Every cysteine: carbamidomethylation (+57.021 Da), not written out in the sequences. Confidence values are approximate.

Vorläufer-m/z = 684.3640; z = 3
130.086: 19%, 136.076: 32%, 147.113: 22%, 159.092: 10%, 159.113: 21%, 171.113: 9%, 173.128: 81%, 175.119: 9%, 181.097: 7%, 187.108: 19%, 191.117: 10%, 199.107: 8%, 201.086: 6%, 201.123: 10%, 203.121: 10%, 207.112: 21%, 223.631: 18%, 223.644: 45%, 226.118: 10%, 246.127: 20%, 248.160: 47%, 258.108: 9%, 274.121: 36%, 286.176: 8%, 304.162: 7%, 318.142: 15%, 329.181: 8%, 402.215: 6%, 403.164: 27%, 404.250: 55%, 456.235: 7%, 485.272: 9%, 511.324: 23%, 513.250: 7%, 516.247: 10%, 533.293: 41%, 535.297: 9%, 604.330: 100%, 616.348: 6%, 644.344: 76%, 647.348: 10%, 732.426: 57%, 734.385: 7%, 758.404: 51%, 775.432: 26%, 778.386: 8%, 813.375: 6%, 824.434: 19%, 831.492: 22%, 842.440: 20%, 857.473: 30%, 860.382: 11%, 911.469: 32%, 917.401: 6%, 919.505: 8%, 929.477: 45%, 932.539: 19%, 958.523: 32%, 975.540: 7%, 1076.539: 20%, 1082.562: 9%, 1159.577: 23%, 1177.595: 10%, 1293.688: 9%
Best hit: KLCLEPTSFTVK[+43.0058]AEGVTK
ID confidence: 90%
PTMs: carbamylation on K12
Calculated monoisotopic mass: 2050.0769 Da
Error: -3.3 ppm
Matched intensity: 67%
Cleavages seen: 12 of 17
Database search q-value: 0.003
From protein: Oxygen-evolving enhancer protein 1, chloroplastic (KK1_032942, A0A151RSK5)
Location: 132-149
Precursor neutral mass: 2050.070 Da
Order not shown by the fragments: K1-C3, L4-E5, P6-T7, G15-V16
Peak labels:
130.09 → y1-NH3
147.11 → y1
171.11 → int PT-CO
173.13 → int TV-CO
181.10 → int PT-H2O
199.11 → int PT
201.09 → int AE
201.12 → int TV
246.13 → int LC-CO
248.16 → y2
258.11 → int AEG
274.12 → int LC
402.22 → b3
403.16 → int CLE
404.25 → y4
456.24 → b8-H2O^2+
516.25 → int LCLE
533.29 → y5
604.33 → y6
616.35 → a5
644.34 → b5
758.40 → y7-NH3
775.43 → y7
824.43 → b14^2+
842.44 → b7
857.47 → y8-NH3
911.47 → b8-H2O
929.48 → b8
958.52 → y9-NH3
975.54 → y9
1076.54 → b9
1159.58 → b10-H2O
1177.60 → b10

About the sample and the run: Source organism: Cajanus cajan. Conditions of this sample: material: leaf. The digest was prepared with trypsin. Instrument used: Q Exactive HF.